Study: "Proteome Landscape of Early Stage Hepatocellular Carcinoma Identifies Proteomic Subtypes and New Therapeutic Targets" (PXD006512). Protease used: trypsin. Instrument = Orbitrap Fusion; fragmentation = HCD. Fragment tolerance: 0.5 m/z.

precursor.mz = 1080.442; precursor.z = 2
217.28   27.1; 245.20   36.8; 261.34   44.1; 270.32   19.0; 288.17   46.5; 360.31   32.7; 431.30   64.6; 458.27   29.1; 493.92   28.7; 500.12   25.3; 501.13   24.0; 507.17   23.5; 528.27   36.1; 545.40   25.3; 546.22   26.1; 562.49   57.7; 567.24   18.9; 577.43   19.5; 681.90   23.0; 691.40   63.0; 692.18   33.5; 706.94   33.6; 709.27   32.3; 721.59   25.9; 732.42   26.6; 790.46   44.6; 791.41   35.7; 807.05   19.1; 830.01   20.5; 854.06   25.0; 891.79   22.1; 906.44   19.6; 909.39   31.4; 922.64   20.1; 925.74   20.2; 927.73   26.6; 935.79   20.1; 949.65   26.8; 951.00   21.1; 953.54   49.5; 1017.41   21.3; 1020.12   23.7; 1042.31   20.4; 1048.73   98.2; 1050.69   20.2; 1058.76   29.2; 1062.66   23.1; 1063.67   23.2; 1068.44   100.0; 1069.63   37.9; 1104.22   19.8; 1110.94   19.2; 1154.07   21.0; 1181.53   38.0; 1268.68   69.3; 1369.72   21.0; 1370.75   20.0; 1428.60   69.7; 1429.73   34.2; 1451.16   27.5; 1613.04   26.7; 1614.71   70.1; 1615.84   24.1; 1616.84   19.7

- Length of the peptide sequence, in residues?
  It contains 19 residues.

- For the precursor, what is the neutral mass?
  Neutral mass = 2 × (m/z − 1.00728) = 2158.869 Da.

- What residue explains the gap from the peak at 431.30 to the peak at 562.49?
  The spacing comes out at 131.19. That corresponds to methionine (M), residue mass 131.04.

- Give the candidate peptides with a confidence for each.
  GDDEEGEC[Carbamidomethyl]SIDYVEMAVNK (firm)

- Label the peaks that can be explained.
  261.34 is y2, 360.31 is y3, 431.30 is y4, 562.49 is y5, 691.40 is y6, 790.46 is y7, 953.54 is y8, 1068.44 is y9, 1181.53 is y10, 1268.68 is y11, 1428.60 is y12, 1614.71 is y14, 288.17 is b3, 546.22 is b5, 732.42 is b7, 545.40 is y5-NH3, 528.27 is b5-H2O, 1069.63 is y9 iso1, 1429.73 is y12 iso1, 1615.84 is y14 iso1

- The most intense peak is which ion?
  m/z 1068.44, ion y9, the last 9 residues (DYVEMAVNK), charge 1+.

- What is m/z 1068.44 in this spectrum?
  Peak m/z 1068.44 -> y9: the last 9 residues (DYVEMAVNK), charge 1+.